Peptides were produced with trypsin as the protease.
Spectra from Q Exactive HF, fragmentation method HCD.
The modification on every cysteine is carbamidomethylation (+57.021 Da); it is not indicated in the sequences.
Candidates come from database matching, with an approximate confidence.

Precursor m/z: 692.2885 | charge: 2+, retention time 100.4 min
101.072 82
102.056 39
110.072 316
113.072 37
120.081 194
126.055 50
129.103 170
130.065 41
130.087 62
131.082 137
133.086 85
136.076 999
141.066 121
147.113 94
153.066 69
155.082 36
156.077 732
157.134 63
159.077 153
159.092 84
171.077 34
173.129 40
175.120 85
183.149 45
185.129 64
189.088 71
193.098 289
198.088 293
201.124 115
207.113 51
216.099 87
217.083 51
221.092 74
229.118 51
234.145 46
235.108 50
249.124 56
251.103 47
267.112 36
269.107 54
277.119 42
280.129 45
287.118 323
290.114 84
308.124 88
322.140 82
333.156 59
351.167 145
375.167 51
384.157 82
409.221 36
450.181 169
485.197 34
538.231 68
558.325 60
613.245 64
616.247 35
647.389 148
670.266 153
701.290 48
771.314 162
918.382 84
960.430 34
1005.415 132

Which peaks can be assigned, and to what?
imm Y at 136.076, y1 at 156.077, y2 at 287.118, imm H at 110.072, b3-H2O at 198.088, GY-CO internal at 193.098, imm F at 120.081, y3 at 450.181, y6 at 771.314, b2 at 159.077, y5 at 670.266, a2 at 131.082, y8 at 1005.415, b2-H2O at 141.066, SGY internal at 308.124, b3 at 216.099, SGY-H2O internal at 290.114, y7 at 918.382, GYY internal at 384.157, TGY internal at 322.140, GY internal at 221.092, y4 at 613.245, FT internal at 249.124, y2-H2O at 269.107, SF-CO internal at 207.113, SF internal at 235.108, YS internal at 251.103

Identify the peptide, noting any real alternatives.
1. ASGYSFTGYYMH (confident, 99%)

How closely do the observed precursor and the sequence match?
The calculated value is m/z 692.2873, and the resulting error is +1.7 ppm.